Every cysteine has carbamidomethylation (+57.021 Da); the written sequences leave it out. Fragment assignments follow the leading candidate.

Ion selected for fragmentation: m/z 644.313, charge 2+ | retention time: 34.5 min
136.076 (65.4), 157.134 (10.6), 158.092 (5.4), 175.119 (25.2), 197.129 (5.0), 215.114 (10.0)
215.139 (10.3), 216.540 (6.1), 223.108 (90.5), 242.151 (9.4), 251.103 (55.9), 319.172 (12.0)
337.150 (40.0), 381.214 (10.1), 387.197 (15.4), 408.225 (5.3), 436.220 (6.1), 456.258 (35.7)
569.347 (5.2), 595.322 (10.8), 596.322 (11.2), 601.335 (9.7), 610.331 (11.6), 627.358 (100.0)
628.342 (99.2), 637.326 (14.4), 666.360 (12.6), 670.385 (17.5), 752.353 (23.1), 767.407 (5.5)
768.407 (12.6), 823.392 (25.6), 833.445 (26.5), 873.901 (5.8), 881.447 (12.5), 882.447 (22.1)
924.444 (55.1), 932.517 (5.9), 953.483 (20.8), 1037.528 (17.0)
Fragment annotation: 136.076 (imm. Y); 223.108 (a2); 251.103 (b2); 319.172 (y6++); 381.214 (y3); 637.326 (y6); 752.353 (y7); 823.392 (y8); 924.444 (y9); 1037.528 (y10)
Best hit: SYITADANASFK
Match confidence: very strong, 99%
Modifications: none; Molecular formula: C57H86N14O20; Monoisotopic mass: 1286.6143 Da; Explained intensity: 39%; Bonds covered: 6 of 11; Neutral mass: 1286.611 Da; Stretches of unproven order: S1-Y2, A7-A9, S10-K12
Probable co-eluting peptide: LGYANTAYISGR (2+, m/z 643.33): 175.119 (y1); 595.322 (y5); 666.360 (y6); 767.407 (y7); 881.447 (y8)

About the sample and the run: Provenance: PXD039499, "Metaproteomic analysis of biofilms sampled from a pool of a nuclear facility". Recorded for this sample: organism: biofilm bacterial community (Sphingomonas, Caulobacter, Acidovorax); material: biofilm scraped from pool wall; setting: storage pool for radioactive materials in a nuclear facility. The proteins underwent trypsin digestion. Data were collected on Q Exactive HF.